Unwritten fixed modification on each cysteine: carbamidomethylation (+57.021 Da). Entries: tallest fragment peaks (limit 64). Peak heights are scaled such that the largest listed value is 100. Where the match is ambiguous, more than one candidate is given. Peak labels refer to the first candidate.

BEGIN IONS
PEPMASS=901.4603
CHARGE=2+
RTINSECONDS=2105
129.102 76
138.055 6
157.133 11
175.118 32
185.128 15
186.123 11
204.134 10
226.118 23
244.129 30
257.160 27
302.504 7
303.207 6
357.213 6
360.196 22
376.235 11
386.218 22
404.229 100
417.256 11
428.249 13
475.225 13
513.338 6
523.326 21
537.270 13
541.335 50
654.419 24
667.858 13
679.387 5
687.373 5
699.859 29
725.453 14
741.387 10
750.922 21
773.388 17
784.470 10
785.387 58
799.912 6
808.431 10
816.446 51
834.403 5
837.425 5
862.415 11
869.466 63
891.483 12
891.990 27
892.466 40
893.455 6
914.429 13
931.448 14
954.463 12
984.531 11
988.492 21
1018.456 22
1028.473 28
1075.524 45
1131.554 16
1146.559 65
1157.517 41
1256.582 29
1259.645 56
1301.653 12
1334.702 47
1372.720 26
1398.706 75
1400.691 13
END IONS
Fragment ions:
y1-H2O 129.102
y2-H2O 186.123
y2 204.134
b3 257.160
y3 303.207
a4 376.235
b4-H2O 386.218
b4 404.229
y5 537.270
b13-H2O++ 667.858
y13++ 699.859
y14-CH4SO++ 741.387
y14++ 773.388
b8 784.470
b15++ 799.912
y15++ 837.425
precursor-CH4SO++ 869.466
precursor-H2O++ 892.466
y8 931.448
y9-CH4SO 954.463
y9 1018.456
y10 1131.554
y12 1301.653
b13-H2O 1334.702
y13 1398.706
Best candidate: AGKFPGLLSHQESM(ox)VGK
Conf.: probable, 90%
Molecular formula: C79H128N22O24S | Theoretical neutral mass: 1800.9193 Da | Precursor mass error: -7.3 ppm | Share of listed intensity explained: 44% | Bond coverage: 10 of 16 | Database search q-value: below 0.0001 | Observed mass: 1800.906 Da
Likely interfering peptide: LSAGAM(ox)VENEPNVDGQR (2+, m/z 901.92): y1 175.118, y3 360.196, y4 475.225, y7 785.387, y8 914.429, y9 1028.473, y10 1157.517, y11 1256.582

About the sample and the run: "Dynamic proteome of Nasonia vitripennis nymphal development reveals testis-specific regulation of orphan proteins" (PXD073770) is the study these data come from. Sample origin: Nasonia vitripennis. Peptides were generated by digestion with trypsin. Spectra were acquired on Q Exactive HF.